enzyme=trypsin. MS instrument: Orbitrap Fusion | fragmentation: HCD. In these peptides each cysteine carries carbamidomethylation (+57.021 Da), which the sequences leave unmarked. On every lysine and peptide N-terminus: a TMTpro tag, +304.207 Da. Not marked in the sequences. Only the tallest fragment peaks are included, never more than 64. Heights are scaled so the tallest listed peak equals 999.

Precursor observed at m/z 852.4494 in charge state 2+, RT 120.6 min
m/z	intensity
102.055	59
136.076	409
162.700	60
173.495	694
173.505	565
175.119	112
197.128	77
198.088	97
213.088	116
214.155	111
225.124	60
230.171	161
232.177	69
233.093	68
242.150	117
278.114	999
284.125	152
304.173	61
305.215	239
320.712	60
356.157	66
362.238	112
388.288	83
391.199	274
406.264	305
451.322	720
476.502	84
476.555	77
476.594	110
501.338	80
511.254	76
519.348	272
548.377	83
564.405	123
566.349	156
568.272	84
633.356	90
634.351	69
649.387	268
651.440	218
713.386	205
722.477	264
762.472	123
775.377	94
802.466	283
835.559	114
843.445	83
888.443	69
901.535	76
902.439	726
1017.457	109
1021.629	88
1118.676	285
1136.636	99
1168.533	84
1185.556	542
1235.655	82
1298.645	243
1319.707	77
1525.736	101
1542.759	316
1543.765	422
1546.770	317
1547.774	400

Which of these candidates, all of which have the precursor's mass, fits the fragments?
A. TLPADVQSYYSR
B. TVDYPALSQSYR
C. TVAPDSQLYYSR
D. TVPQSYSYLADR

Choose A, TLPADVQSYYSR.

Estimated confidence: almost certain
Ions assigned: immonium Y (136.076), y1 (175.119), internal-PAD (284.125), intact tag (305.215), b1 (406.264), b2-H2O (501.338), internal-PADVQ (511.254), b2 (519.348), b5 (802.466), p-H2O^2 (843.445), b6 (901.535), y7 (902.439), y8 (1017.457), y10-NH3 (1168.533), y10 (1185.556), y11 (1298.645)